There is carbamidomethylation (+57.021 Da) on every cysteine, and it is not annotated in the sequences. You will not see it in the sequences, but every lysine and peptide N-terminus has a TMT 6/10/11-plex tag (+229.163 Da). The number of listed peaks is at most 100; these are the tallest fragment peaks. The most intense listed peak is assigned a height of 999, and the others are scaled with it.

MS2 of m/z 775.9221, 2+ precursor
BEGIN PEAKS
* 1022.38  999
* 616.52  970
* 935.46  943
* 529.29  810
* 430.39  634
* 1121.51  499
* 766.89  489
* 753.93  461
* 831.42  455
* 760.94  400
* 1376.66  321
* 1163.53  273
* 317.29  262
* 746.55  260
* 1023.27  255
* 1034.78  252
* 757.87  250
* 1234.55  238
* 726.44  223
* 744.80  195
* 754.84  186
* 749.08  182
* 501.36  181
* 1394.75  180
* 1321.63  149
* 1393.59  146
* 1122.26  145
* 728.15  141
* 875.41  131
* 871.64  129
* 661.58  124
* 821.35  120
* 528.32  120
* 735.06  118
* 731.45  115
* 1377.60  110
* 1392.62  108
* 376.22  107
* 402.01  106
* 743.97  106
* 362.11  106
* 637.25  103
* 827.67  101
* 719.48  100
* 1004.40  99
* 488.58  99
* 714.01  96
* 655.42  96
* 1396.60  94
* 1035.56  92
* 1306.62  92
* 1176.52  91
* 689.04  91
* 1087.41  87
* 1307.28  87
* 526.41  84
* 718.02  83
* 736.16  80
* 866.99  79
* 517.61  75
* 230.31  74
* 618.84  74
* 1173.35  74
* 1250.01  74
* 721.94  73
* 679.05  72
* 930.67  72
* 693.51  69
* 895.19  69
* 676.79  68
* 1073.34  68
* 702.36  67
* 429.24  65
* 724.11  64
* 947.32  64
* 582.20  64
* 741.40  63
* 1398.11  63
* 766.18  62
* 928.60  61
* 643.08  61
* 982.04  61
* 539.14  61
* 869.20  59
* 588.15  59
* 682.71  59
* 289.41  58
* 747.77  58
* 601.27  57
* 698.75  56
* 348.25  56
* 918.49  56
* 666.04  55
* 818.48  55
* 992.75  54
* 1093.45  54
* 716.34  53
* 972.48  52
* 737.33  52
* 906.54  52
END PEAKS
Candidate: SLVSPASYENVR (99%)
Modified residues: only the fixed ones; Calculated mass: 1549.8303 Da; Mass error: -0.4 ppm; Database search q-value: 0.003; Peptide ends: one end was not made by the enzyme
Marked peaks:
| m/z | ion |
|---|---|
| 317.29 | b1 |
| 430.39 | b2 |
| 501.36 | a3 |
| 529.29 | b3 |
| 616.52 | b4 |
| 766.89 | precursor-H2O++ |
| 821.35 | y7-NH3 |
| 871.64 | b7 |
| 918.49 | y8-NH3 |
| 935.46 | y8 |
| 1004.40 | y9-H2O |
| 1022.38 | y9 |
| 1023.27 | y9 iso1 |
| 1121.51 | y10 |
| 1163.53 | b9 |
| 1234.55 | y11 |
| 1376.66 | b11 |
| 1377.60 | b11 iso1 |

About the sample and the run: The study's record names Homo sapiens and Mus musculus. Experimental condition: material: sorted blood reticulocytes; method: TMT multiplexed, SPS-MS3 with FAIMS; fraction: BPRP fraction 06. The digestion used trypsin. The fragments were produced by CID. Low-resolution MS/MS; allow 0.5 m/z on fragment masses.